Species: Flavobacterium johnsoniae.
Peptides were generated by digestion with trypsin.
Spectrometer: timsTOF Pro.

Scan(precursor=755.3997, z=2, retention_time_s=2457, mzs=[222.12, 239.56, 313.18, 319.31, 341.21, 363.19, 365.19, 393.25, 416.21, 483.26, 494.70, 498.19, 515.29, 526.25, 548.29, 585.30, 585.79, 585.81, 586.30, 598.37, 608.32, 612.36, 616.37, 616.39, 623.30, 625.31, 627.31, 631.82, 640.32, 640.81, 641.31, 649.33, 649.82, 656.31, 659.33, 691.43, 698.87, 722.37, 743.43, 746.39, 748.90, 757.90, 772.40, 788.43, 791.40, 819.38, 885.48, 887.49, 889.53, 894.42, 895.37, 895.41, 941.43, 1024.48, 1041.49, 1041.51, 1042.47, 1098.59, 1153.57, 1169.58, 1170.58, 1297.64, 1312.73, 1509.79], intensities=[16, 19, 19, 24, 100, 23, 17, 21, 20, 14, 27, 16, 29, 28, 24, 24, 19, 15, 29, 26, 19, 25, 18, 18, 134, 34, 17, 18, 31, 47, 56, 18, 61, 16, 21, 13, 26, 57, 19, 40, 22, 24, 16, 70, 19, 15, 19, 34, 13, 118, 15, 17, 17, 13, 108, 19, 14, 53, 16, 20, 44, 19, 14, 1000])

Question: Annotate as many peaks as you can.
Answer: 341.21 b3+, 363.19 y3+, 526.25 y4+, 585.30 y10++, 598.37 b5-H2O+, 616.39 b5+, 623.30 y5+, 640.32 y11-H2O++, 640.81 y11-NH3++, 641.31 y11-NH3++ isotope, 649.33 y11++, 698.87 y12++, 722.37 y6+, 746.39 p-H2O++, 788.43 b7+, 819.38 y7-H2O+, 887.49 b8+, 894.42 y8+, 1024.48 y9-NH3+, 1041.49 y9+, 1169.58 y10+, 1297.64 y11+, 1509.79 p+

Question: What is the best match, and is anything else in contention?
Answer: LVQKFGDVPYTDK
Conf.: almost certain, 99%
Other contenders: nothing close

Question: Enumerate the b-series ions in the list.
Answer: b3, b5, b7 and b8.

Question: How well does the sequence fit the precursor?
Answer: Calculated m/z 755.4010 implies an error of -1.8 ppm.

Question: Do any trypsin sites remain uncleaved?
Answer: missed=1; after K4.